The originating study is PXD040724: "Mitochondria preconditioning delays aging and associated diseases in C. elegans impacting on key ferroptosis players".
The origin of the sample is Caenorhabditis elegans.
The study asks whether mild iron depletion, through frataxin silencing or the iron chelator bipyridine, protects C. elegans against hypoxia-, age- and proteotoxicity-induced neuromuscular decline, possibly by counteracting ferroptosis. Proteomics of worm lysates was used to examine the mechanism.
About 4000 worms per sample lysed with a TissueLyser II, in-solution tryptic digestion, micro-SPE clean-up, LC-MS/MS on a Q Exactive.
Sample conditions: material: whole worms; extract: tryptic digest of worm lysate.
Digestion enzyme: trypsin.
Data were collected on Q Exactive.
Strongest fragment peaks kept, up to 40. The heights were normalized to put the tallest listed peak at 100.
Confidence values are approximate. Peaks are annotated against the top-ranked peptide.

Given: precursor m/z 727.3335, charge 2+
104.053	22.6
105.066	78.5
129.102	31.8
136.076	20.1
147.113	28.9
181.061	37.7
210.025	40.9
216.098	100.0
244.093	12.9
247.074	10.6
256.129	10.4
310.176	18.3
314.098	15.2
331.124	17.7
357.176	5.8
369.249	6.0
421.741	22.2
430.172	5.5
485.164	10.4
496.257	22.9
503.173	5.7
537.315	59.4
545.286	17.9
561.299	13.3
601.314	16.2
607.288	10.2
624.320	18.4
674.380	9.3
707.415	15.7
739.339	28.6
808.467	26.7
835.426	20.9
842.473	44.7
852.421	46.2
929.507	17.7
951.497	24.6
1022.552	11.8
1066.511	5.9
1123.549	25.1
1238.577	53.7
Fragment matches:
* 147.11 = y1 +K
* 310.18 = y2 +Y
* 496.26 = y3 +W
* 624.32 = y4 +Q
* 739.34 = y5 +D
* 852.42 = y6 +L
* 951.50 = y7 +V
* 1066.51 = y8 +D
* 1123.55 = y9 +G
* 1238.58 = y10 +D
* 216.10 = b2 +SQ
* 331.12 = b3 +D
* 503.17 = b5 +GD
* 129.10 = y1-H2O
* 607.29 = y4-NH3
* 314.10 = b3-NH3
* 485.16 = b5-H2O
* 244.09 = int QD
* 357.18 = int LDQ
* 430.17 = int DQW
* 136.08 = imm. Y
Ranked matches:
1) SQDGDVLDQWYK - very high, 99%
Modifications: none; Elemental formula: C64H92N16O23; Theoretical neutral mass: 1452.6521 Da; Matched intensity: 51%; Organism: Caenorhabditis elegans; Measured neutral mass: 1452.652 Da; Order taken from the database: S1-Q2